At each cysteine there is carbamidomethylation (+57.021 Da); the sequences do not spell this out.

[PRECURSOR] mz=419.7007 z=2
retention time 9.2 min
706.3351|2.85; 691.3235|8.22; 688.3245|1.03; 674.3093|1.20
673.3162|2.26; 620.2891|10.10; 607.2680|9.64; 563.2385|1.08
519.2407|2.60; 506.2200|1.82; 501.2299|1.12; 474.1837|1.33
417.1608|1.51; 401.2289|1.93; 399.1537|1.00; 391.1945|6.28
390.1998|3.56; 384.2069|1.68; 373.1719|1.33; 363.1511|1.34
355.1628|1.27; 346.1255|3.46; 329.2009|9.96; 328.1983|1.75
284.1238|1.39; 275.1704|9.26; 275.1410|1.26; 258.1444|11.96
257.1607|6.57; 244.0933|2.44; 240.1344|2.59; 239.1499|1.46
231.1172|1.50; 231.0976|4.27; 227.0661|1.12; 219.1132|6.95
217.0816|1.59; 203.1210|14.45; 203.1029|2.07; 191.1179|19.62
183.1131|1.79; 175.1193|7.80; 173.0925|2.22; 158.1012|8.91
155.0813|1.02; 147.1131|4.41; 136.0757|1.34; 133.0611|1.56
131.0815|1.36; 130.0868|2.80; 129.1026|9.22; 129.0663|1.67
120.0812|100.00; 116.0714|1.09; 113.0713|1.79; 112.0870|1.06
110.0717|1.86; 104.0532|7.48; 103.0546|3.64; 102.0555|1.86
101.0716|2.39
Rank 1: FATEDQK - almost certain
Chemical formula: C36H55N9O14 | Matched intensity: 67% | Bonds covered: 6 of 6 | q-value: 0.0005 | Order taken from the database: none
Marked peaks: y1 = 147.1131, y2 = 275.1704, y3 = 390.1998, y4 = 519.2407, y5 = 620.2891, y6 = 691.3235, b2 = 219.1132, y1-H2O = 129.1026, y1-NH3 = 130.0868, y2-H2O = 257.1607, y2-NH3 = 258.1444, y3-NH3 = 373.1719, y4-H2O = 501.2299, y6-H2O = 673.3162, a2 = 191.1179, int. AT-H2O = 155.0813, int. AT = 173.0925, int. TE-CO = 203.1029, int. TE = 231.0976, int. DQ = 244.0933, int. TED = 346.1255, int. ATED = 417.1608, int. TEDQ = 474.1837, imm Q = 101.0716, imm E = 102.0555, imm F = 120.0812

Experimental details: Enzymatic digestion was performed using trypsin. The instrument in this experiment was Q Exactive HF; ions were fragmented by HCD.